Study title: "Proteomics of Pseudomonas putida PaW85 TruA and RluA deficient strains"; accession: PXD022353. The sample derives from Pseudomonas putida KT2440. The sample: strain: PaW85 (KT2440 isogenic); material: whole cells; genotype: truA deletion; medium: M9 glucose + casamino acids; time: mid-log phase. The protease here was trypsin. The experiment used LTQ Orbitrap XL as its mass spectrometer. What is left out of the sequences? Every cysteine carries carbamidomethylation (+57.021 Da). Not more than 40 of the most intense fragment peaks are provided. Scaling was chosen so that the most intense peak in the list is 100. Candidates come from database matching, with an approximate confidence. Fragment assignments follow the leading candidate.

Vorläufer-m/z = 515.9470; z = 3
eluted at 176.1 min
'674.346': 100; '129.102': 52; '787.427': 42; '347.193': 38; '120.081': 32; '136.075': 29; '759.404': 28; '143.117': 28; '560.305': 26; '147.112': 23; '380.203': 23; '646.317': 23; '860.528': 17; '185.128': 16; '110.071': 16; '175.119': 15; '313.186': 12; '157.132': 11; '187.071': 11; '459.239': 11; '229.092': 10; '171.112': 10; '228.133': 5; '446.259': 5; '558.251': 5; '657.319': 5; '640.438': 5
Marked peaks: 147.11 = y1, 347.19 = y3, 446.26 = y4, 560.31 = y5, 674.35 = y6, 787.43 = y7, 185.13 = b2, 313.19 = b3, 646.32 = b6, 759.40 = b7, 129.10 = y1-H2O, 657.32 = y6-NH3, 157.13 = a2, 143.12 = int VA-CO, 171.11 = int VA, 187.07 = int GE, 228.13 = int LN, 229.09 = int NN, 120.08 = immonium F
Best hit: LAQFGEILNNVAEK [99%]
PTMs: none
Molecular formula: C69H112N18O22
Calculated monoisotopic mass: 1544.8199 Da
Share of listed intensity explained: 80%
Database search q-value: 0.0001
Precursor neutral mass: 1544.819 Da
Order not fixed by the main ion series: L1-A2, F4-E6, A12-E13